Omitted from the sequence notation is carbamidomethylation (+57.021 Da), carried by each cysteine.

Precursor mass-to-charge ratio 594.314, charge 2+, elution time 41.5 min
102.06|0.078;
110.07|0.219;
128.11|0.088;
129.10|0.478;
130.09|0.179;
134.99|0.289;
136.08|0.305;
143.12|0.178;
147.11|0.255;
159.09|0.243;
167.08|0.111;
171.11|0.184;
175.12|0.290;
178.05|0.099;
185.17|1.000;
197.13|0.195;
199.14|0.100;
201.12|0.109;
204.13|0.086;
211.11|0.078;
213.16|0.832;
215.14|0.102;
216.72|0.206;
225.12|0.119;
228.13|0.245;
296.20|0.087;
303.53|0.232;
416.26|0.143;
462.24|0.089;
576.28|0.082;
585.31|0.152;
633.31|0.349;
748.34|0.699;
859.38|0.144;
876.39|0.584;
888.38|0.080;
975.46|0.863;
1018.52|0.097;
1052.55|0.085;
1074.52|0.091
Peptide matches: {"LVVQDGNWTR": "99%"}
Mods: none; Elemental formula: C52H82N16O16; Monoisotopic mass: 1186.6095 Da; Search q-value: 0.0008; Order taken from the database: W8-T9
Interpreted peaks: 159.09 is imm W, 175.12 is y1, 185.17 is a2, 199.14 is int. VV, 213.16 is b2, 228.13 is int. VQ, 462.24 is y3, 576.28 is y4, 585.31 is p-H2O 2+, 633.31 is y5, 748.34 is y6, 859.38 is y7-NH3, 876.39 is y7, 975.46 is y8, 1074.52 is y9

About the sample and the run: The biological material was derived from Cohnella sp. Recorded for this sample: strain: 56 VKM B-36720; genome: JAZDQE000000000; material: culture supernatant (secretome); extract: in-gel tryptic digest. The peptides result from digestion with trypsin. The instrument in this experiment was Q Exactive HF; ions were fragmented by HCD.